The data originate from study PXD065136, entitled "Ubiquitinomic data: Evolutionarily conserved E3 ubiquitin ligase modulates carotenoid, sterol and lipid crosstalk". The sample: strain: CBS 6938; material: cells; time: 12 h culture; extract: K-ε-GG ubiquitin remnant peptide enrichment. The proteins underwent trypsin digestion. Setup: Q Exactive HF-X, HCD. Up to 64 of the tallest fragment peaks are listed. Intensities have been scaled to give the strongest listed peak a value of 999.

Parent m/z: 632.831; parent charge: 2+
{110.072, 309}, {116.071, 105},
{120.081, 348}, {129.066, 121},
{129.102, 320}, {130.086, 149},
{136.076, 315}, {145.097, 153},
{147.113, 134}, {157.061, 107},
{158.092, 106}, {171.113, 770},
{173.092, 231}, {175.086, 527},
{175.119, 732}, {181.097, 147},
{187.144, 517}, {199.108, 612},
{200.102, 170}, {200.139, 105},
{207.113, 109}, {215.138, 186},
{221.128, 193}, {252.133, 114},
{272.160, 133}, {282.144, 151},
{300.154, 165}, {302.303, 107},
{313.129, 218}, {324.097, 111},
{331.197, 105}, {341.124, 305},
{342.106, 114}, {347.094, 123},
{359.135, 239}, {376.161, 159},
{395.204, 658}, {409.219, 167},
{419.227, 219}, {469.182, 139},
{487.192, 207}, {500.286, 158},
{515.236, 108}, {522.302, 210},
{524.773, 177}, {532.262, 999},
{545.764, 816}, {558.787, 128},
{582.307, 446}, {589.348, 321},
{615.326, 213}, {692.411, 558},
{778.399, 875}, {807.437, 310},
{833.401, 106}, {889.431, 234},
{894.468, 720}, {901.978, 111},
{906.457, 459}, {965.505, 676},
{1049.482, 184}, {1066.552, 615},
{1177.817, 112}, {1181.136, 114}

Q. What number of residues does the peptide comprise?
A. 12 residues long.

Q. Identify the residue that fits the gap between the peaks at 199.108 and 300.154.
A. They sit 101.046 apart, and that matches threonine (T) (residue mass 101.048).

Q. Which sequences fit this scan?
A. TPTASDGLLFSR
Conf.: confident, 99%
Not ruled out: nothing close

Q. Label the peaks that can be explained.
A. 171.11 = a2+, 175.12 = y1+, 894.47 = y8+, 965.51 = y9+, 1066.55 = y10+, 199.11 = b2+, 692.41 = y6+, 582.31 = y11++, 120.08 = immonium F, 807.44 = y7+, 522.30 = y4+, 524.77 = y10-H2O++, 409.22 = y3+, 300.15 = b3+, 282.14 = b3-H2O+, 181.10 = b2-H2O+, 272.16 = a3+, 158.09 = y1-NH3+